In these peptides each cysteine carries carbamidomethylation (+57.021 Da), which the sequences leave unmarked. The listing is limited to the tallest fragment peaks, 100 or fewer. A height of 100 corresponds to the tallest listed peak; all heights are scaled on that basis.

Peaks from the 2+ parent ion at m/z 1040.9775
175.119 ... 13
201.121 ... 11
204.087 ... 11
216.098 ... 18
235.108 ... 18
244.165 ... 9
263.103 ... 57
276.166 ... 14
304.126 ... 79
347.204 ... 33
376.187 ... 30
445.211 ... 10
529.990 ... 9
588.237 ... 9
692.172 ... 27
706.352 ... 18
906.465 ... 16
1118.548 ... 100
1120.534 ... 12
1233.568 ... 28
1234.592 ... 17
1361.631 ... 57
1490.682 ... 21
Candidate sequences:
#1 DFLSQEGADPDSIEMVATR | 99%
Mods: none
Molecular formula: C87H137N23O34S
Share of listed intensity explained: 72%
Backbone bonds with an ion: 11 of 18
From protein: Laminin subunit beta-2 (LAMB2, E1BDK6)
Position in protein: 1525-1543
Explained peaks: 175.119 y1, 201.121 int. LS, 216.098 int. SQ, 235.108 a2, 263.103 b2, 276.166 y2, 347.204 y3, 376.187 b3, 445.211 b4-18, 706.352 y6, 906.465 y8, 1118.548 y10, 1233.568 y11, 1361.631 y13, 1490.682 y14

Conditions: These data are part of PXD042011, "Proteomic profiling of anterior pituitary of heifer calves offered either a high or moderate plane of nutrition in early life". The biological source of the sample is Bos taurus. Sample conditions: material: anterior pituitary; treatment: high plane of nutrition; time: 21 weeks of age. Proteolytic enzyme: trypsin. Data were collected with HCD fragmentation on Q Exactive HF.